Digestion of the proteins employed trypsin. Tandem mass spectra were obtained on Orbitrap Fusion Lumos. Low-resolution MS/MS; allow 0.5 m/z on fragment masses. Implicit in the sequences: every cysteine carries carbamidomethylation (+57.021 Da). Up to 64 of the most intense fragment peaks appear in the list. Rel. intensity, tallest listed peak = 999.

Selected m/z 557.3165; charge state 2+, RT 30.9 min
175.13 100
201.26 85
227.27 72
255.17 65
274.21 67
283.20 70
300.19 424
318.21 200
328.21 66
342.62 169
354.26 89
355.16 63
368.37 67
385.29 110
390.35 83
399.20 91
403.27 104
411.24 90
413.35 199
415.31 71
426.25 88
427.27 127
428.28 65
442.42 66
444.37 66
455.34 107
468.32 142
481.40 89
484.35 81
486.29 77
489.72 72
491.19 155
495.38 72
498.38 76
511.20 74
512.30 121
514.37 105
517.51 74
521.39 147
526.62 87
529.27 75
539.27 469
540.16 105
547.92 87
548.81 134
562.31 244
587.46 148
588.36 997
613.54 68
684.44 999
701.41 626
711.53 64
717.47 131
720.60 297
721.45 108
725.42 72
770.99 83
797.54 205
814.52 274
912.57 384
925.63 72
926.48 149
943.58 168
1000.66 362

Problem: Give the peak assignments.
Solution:
y1 +R 175.13
y2 +V 274.21
y3 +E 403.27
y5 +GQ 588.36
y6 +L 701.41
y7 +L 814.52
y8 +E 943.58
y9 +G 1000.66
b3 +LGE 300.19
b4 +L 413.35
b7 +LGQ 711.53
y4-NH3 514.37
y6-NH3 684.44
y7-NH3 797.54
y8-H2O 925.63
b3-NH3 283.20
a5 498.38
a4 or y3-H2O 385.29

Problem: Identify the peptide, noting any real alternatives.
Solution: LGELLGQEVR
Match confidence: confident, 99%
Not ruled out: none

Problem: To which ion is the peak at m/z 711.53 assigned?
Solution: The peak at m/z 711.53 is b7: the first 7 residues (LGELLGQ), charge 1+.

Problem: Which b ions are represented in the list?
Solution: b3, b4 and b7.